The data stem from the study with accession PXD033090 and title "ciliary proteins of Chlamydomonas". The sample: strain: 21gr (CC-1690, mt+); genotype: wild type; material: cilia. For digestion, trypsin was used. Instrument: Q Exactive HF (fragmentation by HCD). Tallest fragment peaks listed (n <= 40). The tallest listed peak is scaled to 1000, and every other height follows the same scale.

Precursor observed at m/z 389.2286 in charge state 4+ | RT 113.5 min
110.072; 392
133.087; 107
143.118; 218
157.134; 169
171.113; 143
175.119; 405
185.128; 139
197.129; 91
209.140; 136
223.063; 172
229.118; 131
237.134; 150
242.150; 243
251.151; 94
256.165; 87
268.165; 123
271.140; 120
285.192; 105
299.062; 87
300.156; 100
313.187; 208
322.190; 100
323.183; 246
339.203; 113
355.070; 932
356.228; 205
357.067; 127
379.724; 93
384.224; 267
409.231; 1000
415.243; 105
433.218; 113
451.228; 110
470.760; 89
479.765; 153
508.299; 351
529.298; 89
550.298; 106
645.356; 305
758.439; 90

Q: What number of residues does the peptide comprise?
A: It has 15 residues.

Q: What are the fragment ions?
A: [(110.072, "Imm-H"), (143.118, "GL-28 internal"), (157.134, "LA-28 internal"), (171.113, "GL internal"), (175.119, "y1"), (185.128, "LA internal"), (197.129, "VP internal"), (209.140, "HV-28 internal"), (229.118, "VE internal"), (237.134, "HV internal"), (242.150, "b3"), (251.151, "LH internal"), (256.165, "LAA internal"), (285.192, "a4"), (300.156, "VEA internal"), (313.187, "b4"), (322.190, "ALH internal"), (323.183, "y5(2+)"), (356.228, "a5"), (379.724, "y6(2+)"), (384.224, "b5"), (409.231, "y3"), (415.243, "y7(2+)"), (451.228, "EALH internal"), (470.760, "y8-18(2+)"), (479.765, "y8(2+)"), (508.299, "y4"), (529.298, "y9(2+)"), (645.356, "y5"), (758.439, "y6")]

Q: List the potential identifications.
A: AGLAALVEALHVPHR - 99%